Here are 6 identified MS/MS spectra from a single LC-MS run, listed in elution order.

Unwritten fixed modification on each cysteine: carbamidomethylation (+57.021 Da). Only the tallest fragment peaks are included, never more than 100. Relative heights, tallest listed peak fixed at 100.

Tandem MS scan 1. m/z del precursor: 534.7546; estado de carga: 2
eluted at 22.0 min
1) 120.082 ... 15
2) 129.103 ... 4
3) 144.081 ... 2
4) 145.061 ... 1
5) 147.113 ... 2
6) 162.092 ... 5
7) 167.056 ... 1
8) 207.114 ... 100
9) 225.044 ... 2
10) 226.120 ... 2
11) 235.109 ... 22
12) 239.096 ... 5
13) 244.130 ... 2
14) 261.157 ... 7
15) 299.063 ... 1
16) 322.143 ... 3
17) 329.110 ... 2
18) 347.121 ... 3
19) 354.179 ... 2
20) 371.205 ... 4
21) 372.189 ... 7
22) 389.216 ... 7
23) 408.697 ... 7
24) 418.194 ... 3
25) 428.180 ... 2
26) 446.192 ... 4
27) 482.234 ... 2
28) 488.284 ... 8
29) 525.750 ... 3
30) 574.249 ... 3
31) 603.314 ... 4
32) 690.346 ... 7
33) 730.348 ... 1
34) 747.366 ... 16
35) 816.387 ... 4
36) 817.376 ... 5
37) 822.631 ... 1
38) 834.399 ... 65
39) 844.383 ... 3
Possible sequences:
1) SFSGSDVQNK: 99%
PTMs: none
Calculated monoisotopic mass: 1067.4884 Da
Protein: Sorting nexin-8 (SNX8, Q9Y5X2)
Organism: Homo sapiens
Observed mass: 1067.495 Da
Assigned peaks: 147.113 (y1), 261.157 (y2), 389.216 (y3), 488.284 (y4), 603.314 (y5), 690.346 (y6), 747.366 (y7), 834.399 (y8), 235.109 (b2), 322.143 (b3), 129.103 (y1-H2O), 244.130 (y2-NH3), 371.205 (y3-H2O), 372.189 (y3-NH3), 816.387 (y8-H2O), 817.376 (y8-NH3), 408.697 (y8-H2O²⁺), 482.234 (y9-H2O²⁺), 207.114 (a2), 525.750 (p-H2O²⁺), 145.061 (SG internal), 347.121 (SGSD internal), 120.082 (F immonium)

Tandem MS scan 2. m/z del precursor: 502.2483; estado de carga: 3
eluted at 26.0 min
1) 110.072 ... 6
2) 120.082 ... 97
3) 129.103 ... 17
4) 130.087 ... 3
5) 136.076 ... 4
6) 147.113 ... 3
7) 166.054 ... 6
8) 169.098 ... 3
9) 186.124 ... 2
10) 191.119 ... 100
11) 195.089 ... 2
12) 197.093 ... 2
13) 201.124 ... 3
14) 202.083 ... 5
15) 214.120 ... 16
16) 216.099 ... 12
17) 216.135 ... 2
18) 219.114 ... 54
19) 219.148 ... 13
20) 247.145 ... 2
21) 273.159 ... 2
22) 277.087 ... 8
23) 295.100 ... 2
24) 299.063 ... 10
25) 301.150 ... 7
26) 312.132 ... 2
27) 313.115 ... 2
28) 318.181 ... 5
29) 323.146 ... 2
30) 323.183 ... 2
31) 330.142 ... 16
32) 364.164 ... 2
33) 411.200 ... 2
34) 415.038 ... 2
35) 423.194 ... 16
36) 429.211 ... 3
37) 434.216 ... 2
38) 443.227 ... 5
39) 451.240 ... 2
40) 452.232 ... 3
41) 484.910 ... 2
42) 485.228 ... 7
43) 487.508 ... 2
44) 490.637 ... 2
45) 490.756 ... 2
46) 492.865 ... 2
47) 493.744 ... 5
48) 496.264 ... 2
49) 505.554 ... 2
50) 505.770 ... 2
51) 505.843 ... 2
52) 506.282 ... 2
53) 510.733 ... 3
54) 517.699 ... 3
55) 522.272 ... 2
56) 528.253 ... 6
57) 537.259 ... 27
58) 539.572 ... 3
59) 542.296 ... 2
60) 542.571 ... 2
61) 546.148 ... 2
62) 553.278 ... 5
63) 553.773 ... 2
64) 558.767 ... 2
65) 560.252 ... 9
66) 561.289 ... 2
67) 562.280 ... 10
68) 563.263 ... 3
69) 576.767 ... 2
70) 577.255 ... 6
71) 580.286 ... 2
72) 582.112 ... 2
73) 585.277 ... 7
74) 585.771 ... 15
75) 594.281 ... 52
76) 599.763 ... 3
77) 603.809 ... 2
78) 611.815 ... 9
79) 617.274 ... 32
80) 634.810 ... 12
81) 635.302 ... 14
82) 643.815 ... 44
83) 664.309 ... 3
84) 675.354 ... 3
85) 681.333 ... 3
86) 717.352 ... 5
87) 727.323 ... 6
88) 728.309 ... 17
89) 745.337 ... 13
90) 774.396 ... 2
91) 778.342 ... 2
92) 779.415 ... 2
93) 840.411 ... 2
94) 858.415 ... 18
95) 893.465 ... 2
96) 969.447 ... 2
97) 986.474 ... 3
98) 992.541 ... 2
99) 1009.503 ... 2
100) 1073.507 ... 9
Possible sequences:
1) AFVNSQIQGHKEM[Oxidation]: 99%
PTMs: oxidation on M13
Calculated monoisotopic mass: 1503.7140 Da
Protein: Sorting nexin-8 (SNX8, Q9Y5X2)
Organism: Homo sapiens
Observed mass: 1503.723 Da
Assigned peaks: 166.054 (y1), 295.100 (y2), 423.194 (y3), 560.252 (y4), 617.274 (y5), 745.337 (y6), 858.415 (y7), 986.474 (y8), 493.744 (y8²⁺), 1073.507 (y9), 537.259 (y9²⁺), 594.281 (y10²⁺), 643.815 (y11²⁺), 717.352 (y12²⁺), 219.114 (b2), 318.181 (b3), 277.087 (y2-H2O), 553.278 (y5-CH4SO), 681.333 (y6-CH4SO), 727.323 (y6-H2O), 728.309 (y6-NH3), 364.164 (y6-H2O²⁺), 840.411 (y7-H2O), 969.447 (y8-NH3), 485.228 (y8-NH3²⁺), 528.253 (y9-H2O²⁺), 562.280 (y10-CH4SO²⁺), 585.277 (y10-H2O²⁺), 585.771 (y10-NH3²⁺), 611.815 (y11-CH4SO²⁺), 634.810 (y11-H2O²⁺), 635.302 (y11-NH3²⁺), 191.119 (a2), 186.124 (VN-CO internal), 195.089 (GH internal), 202.083 (NS internal), 214.120 (VN internal), 216.099 (SQ internal), 219.148 (FV-CO internal), 247.145 (FV internal), 301.150 (VNS internal), 312.132 (NSQ-H2O internal), 323.146 (QGH internal), 323.183 (GHK internal), 330.142 (NSQ internal), 429.211 (VNSQ internal), 443.227 (NSQI internal), 451.240 (QGHK internal), 110.072 (H immonium), 120.082 (F immonium)

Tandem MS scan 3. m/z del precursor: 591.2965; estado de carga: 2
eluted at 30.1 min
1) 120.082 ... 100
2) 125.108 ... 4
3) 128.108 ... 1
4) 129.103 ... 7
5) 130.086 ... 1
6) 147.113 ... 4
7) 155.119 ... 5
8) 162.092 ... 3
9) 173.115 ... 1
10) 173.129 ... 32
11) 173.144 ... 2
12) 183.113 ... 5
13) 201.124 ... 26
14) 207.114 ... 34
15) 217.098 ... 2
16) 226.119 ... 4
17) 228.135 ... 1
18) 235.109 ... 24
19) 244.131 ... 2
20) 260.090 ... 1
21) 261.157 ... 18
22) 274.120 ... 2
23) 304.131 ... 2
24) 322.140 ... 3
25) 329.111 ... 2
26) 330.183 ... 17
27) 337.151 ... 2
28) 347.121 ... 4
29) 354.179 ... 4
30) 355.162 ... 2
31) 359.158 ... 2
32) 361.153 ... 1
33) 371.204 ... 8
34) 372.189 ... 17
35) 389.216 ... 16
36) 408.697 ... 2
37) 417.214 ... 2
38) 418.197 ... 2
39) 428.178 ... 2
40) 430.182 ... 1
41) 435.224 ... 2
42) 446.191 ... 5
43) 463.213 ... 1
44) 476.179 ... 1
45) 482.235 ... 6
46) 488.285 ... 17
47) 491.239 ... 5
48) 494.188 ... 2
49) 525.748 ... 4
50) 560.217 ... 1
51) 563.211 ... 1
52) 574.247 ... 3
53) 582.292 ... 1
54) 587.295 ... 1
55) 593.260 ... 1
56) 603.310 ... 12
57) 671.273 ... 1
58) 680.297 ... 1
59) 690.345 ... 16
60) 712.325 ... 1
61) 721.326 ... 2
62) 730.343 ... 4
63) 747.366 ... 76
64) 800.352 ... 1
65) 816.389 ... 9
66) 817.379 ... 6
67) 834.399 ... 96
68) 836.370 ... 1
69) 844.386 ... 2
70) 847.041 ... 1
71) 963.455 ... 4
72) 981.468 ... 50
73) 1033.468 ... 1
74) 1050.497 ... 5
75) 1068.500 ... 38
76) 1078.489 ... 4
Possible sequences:
1) LSFSGSDVQNK: 99%
PTMs: none
Calculated monoisotopic mass: 1180.5724 Da
Protein: Sorting nexin-8 (SNX8, Q9Y5X2)
Organism: Homo sapiens
Observed mass: 1180.578 Da
Assigned peaks: 147.113 (y1), 261.157 (y2), 389.216 (y3), 488.285 (y4), 603.310 (y5), 690.345 (y6), 747.366 (y7), 834.399 (y8), 981.468 (y9), 491.239 (y9²⁺), 1068.500 (y10), 201.124 (b2), 435.224 (b4), 129.103 (y1-H2O), 130.086 (y1-NH3), 244.131 (y2-NH3), 371.204 (y3-H2O), 372.189 (y3-NH3), 730.343 (y7-NH3), 816.389 (y8-H2O), 817.379 (y8-NH3), 408.697 (y8-H2O²⁺), 963.455 (y9-H2O), 482.235 (y9-H2O²⁺), 1050.497 (y10-H2O), 525.748 (y10-H2O²⁺), 183.113 (b2-H2O), 330.183 (b3-H2O), 417.214 (b4-H2O), 173.129 (a2), 582.292 (p-H2O²⁺), 207.114 (SF-CO internal), 217.098 (SF-H2O internal), 228.135 (VQ internal), 235.109 (SF internal), 260.090 (GSD internal), 304.131 (SFS-H2O internal), 322.140 (SFS internal), 347.121 (SGSD internal), 359.158 (GSDV internal), 120.082 (F immonium)

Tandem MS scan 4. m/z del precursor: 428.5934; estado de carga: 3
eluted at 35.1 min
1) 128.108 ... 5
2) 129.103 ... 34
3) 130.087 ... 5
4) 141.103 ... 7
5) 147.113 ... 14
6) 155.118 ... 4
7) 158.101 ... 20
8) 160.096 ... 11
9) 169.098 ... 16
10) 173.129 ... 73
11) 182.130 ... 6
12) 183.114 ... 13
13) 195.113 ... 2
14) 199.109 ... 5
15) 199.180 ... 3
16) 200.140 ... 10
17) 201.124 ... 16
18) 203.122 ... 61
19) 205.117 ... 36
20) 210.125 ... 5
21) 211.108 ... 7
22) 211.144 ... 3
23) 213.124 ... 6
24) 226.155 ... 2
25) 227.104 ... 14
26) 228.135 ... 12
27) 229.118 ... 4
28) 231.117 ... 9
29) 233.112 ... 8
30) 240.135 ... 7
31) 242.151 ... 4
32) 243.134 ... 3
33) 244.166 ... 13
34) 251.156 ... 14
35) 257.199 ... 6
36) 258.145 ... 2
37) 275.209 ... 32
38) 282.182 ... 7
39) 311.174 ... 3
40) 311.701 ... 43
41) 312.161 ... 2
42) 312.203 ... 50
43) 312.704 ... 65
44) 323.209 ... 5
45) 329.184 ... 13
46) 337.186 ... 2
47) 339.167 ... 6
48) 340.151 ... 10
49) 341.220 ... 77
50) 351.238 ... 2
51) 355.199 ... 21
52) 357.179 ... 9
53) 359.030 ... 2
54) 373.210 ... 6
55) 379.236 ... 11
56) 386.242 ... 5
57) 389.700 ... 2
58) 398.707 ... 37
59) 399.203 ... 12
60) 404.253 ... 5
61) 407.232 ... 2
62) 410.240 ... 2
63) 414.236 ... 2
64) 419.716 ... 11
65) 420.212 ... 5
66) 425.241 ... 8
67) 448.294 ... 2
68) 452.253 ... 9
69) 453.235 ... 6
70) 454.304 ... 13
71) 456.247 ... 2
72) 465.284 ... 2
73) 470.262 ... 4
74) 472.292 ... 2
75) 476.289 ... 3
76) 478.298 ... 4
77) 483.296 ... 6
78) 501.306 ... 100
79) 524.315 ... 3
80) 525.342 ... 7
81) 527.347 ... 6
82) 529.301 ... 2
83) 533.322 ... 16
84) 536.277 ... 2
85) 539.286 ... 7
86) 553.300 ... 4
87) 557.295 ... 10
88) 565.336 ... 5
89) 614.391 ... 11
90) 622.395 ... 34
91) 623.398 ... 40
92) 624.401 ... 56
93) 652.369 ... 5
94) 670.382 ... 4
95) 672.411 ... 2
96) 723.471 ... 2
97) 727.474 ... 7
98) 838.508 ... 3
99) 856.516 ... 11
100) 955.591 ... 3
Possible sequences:
1) TVQVELIPEKK: 99%
PTMs: none
Calculated monoisotopic mass: 1282.7497 Da
Protein: Sorting nexin-8 (SNX8, Q9Y5X2)
Organism: Homo sapiens
Observed mass: 1282.758 Da
Assigned peaks: 147.113 (y1), 275.209 (y2), 404.253 (y3), 501.306 (y4), 251.156 (y4²⁺), 614.391 (y5), 727.474 (y6), 856.516 (y7), 955.591 (y8), 478.298 (y8²⁺), 201.124 (b2), 329.184 (b3), 557.295 (b5), 670.382 (b6), 129.103 (y1-H2O), 130.087 (y1-NH3), 257.199 (y2-H2O), 386.242 (y3-H2O), 483.296 (y4-H2O), 242.151 (y4-H2O²⁺), 838.508 (y7-H2O), 533.322 (y9-H2O²⁺), 183.114 (b2-H2O), 311.174 (b3-H2O), 410.240 (b4-H2O), 539.286 (b5-H2O), 652.369 (b6-H2O), 173.129 (a2), 529.301 (a5), 337.186 (PEK-H2O internal), 339.167 (QVE-H2O internal), 355.199 (PEK internal), 357.179 (QVE internal), 456.247 (VQVE internal), 470.262 (QVEL internal)

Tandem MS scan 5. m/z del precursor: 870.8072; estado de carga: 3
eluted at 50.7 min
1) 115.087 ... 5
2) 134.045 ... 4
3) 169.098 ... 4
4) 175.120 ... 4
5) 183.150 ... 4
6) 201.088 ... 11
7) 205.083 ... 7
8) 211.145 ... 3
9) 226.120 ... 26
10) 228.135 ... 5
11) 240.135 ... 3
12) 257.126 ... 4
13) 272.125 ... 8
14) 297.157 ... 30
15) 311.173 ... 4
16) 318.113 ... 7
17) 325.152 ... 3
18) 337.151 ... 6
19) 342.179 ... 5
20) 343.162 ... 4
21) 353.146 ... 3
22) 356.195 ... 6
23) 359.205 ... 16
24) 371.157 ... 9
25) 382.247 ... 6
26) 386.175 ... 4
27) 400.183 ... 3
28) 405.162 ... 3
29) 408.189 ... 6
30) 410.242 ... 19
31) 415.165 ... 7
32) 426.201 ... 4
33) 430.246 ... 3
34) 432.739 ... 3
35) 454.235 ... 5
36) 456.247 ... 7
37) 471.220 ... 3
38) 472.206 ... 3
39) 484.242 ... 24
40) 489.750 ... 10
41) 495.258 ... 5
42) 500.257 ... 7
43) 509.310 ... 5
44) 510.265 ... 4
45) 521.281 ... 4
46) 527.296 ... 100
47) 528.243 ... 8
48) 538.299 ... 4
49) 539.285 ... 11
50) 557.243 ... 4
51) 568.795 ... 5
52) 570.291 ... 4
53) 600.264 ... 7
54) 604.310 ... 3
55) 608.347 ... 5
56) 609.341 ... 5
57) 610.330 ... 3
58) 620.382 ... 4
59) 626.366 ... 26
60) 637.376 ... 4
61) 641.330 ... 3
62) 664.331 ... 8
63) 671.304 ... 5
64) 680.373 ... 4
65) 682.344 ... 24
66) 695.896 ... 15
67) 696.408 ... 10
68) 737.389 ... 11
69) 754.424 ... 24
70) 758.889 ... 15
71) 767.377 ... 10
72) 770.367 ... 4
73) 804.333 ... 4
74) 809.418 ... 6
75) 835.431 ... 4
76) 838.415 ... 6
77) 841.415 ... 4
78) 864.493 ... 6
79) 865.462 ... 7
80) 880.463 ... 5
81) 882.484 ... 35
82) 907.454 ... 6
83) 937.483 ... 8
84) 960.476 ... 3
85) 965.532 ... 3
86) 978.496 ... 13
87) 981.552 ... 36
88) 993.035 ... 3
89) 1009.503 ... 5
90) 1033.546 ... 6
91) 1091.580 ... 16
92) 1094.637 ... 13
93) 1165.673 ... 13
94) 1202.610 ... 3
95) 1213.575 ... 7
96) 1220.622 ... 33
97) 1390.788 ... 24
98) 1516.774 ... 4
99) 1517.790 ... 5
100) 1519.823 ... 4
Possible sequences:
1) PASDLPTPQAIEPQAIVQQVPAPSR: 99%
PTMs: none
Calculated monoisotopic mass: 2609.3813 Da
Protein: Sorting nexin-8 (SNX8, Q9Y5X2)
Organism: Homo sapiens
Observed mass: 2609.400 Da
Assigned peaks: 175.120 (y1), 359.205 (y3), 430.246 (y4), 527.296 (y5), 626.366 (y6), 754.424 (y7), 882.484 (y8), 981.552 (y9), 1094.637 (y10), 1165.673 (y11), 1390.788 (y13), 695.896 (y13²⁺), 1519.823 (y14), 169.098 (b2), 371.157 (b4), 484.242 (b5), 682.344 (b7), 907.454 (b9), 978.496 (b10), 1091.580 (b11), 1220.622 (b12), 1516.774 (b15), 342.179 (y3-NH3), 510.265 (y5-NH3), 609.341 (y6-NH3), 865.462 (y8-NH3), 432.739 (y8-H2O²⁺), 353.146 (b4-H2O), 664.331 (b7-H2O), 960.476 (b10-H2O), 1202.610 (b12-H2O), 228.135 (a3), 343.162 (a4), 456.247 (a5), 183.150 (LP-CO internal), 211.145 (LP internal), 226.120 (PQ internal), 257.126 (QQ internal), 297.157 (PQA internal), 356.195 (VQQ internal), 410.242 (PQAI internal), 426.201 (EPQA internal), 495.258 (PTPQA internal), 509.310 (PQAIV internal), 539.285 (PQAIE internal), 608.347 (PTPQAI internal)

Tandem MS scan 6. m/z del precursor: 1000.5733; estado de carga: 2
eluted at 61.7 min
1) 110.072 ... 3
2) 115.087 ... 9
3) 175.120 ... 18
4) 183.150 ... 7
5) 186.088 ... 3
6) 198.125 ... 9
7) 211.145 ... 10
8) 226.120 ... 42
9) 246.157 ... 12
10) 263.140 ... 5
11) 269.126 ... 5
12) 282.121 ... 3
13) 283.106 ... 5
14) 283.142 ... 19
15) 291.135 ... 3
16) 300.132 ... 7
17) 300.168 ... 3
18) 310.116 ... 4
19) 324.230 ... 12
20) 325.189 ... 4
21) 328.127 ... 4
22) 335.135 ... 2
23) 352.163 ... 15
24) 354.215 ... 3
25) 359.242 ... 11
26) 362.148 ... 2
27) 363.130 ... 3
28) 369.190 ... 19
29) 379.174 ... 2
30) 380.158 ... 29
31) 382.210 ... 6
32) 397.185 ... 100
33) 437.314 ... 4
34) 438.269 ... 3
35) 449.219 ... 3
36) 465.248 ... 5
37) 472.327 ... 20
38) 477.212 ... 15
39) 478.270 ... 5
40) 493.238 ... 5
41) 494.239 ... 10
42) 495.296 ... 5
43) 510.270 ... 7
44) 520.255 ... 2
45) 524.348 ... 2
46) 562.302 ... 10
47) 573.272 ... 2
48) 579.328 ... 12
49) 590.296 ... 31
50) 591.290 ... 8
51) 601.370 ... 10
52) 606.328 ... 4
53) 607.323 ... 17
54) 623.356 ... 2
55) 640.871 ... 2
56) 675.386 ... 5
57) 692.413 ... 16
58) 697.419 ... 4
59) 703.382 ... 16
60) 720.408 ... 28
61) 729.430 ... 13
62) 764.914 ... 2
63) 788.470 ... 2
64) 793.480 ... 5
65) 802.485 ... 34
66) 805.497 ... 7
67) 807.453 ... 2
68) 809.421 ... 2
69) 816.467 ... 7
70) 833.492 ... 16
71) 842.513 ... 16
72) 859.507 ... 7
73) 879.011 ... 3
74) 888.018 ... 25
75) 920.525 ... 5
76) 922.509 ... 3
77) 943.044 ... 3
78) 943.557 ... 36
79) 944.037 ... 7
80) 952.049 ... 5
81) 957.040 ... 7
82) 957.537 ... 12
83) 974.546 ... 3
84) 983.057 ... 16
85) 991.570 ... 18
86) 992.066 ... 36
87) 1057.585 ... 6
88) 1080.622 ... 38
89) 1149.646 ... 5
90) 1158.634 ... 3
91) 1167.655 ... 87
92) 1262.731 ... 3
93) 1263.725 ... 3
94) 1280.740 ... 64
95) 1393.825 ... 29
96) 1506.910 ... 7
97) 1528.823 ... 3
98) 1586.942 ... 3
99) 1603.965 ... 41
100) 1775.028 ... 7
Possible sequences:
1) PQGNPLLLSHTLQELLAR: 99%
PTMs: none
Calculated monoisotopic mass: 1999.1215 Da
Protein: Sorting nexin-8 (SNX8, Q9Y5X2)
Organism: Homo sapiens
Observed mass: 1999.132 Da
Assigned peaks: 175.120 (y1), 246.157 (y2), 359.242 (y3), 472.327 (y4), 601.370 (y5), 729.430 (y6), 842.513 (y7), 943.557 (y8), 1080.622 (y9), 1167.655 (y10), 1280.740 (y11), 640.871 (y11²⁺), 1393.825 (y12), 697.419 (y12²⁺), 1506.910 (y13), 1603.965 (y14), 802.485 (y14²⁺), 859.507 (y15²⁺), 1775.028 (y16), 888.018 (y16²⁺), 952.049 (y17²⁺), 226.120 (b2), 283.142 (b3), 397.185 (b4), 494.239 (b5), 607.323 (b6), 720.408 (b7), 833.492 (b8), 920.525 (b9), 1057.585 (b10), 1158.634 (b11), 1528.823 (b14), 764.914 (b14²⁺), 1149.646 (y10-H2O), 1262.731 (y11-H2O), 1586.942 (y14-NH3), 793.480 (y14-H2O²⁺), 879.011 (y16-H2O²⁺), 943.044 (y17-H2O²⁺), 379.174 (b4-H2O), 380.158 (b4-NH3), 477.212 (b5-NH3), 590.296 (b6-NH3), 703.382 (b7-NH3), 816.467 (b8-NH3), 198.125 (a2), 369.190 (a4), 579.328 (a6), 692.413 (a7), 805.497 (a8), 991.570 (p-H2O²⁺), 992.066 (p-NH3²⁺), 183.150 (PL-CO internal), 186.088 (QG internal), 211.145 (PL internal), 269.126 (GNP internal), 300.132 (QGN internal), 324.230 (PLL internal), 325.189 (NPL internal), 382.210 (GNPL internal), 437.314 (PLLL internal), 524.348 (PLLLS internal), 110.072 (H immonium), 1263.725 (y11-H2O isotope)

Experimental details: Material from Homo sapiens was analysed. Fragmentation | HCD.